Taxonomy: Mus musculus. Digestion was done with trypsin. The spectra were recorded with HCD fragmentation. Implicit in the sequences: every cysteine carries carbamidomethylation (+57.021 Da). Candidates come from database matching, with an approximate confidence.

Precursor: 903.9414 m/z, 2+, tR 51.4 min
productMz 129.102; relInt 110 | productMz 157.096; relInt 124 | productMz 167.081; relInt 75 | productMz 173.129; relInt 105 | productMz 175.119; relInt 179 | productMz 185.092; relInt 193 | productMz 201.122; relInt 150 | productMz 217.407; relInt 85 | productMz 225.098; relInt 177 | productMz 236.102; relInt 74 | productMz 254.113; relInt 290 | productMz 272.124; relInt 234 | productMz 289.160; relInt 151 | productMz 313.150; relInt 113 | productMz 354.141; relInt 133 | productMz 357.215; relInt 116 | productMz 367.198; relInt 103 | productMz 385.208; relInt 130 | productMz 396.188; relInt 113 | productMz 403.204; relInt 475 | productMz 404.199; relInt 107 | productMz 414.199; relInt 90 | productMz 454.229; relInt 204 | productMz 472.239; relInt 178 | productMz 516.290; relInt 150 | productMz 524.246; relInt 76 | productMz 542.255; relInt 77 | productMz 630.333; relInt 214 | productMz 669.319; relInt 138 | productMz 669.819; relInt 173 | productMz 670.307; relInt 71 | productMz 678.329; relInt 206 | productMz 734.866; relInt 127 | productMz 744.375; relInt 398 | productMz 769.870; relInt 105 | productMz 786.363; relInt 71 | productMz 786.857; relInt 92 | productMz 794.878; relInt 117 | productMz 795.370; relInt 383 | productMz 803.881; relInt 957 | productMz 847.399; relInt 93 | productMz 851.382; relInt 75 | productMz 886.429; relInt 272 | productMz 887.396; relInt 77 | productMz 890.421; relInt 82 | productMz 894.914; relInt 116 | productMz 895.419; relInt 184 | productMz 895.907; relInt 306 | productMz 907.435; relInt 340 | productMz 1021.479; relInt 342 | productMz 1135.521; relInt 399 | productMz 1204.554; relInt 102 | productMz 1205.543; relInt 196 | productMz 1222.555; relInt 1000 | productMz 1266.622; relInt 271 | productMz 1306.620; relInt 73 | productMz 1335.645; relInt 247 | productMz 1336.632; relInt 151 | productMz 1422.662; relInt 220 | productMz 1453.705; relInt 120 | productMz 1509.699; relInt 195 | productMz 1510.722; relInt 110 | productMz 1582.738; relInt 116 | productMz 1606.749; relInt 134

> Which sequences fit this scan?
ISPSSLSNNYNNINNR
Posterior probability: 0.99

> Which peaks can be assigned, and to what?
int SP-CO 157.096 | int SP-H2O 167.081 | a2 173.129 | y1 175.119 | int SP 185.092 | b2 201.122 | int SPS-H2O 254.113 | int SPS 272.124 | y2 289.160 | a4 357.215 | b4-H2O 367.198 | b4 385.208 | y3 403.204 | b5-H2O 454.229 | b5 472.239 | y4 516.290 | y5 630.333 | y6 744.375 | y14-H2O²⁺ 794.878 | y14-NH3²⁺ 795.370 | y14²⁺ 803.881 | y15²⁺ 847.399 | precursor-NH3²⁺ 895.419 | y7 907.435 | y8 1021.479 | y9 1135.521 | y10-H2O 1204.554 | y10 1222.555 | y11 1335.645 | y12 1422.662 | y13 1509.699 | y14 1606.749

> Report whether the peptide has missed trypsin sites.
No.

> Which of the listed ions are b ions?
b2, b4 and b5.

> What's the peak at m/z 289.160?
m/z 289.160 represents y2, namely the last 2 residues (NR), charge 1+.

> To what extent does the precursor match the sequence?
Calculated m/z: 903.9401; error: +1.4 ppm.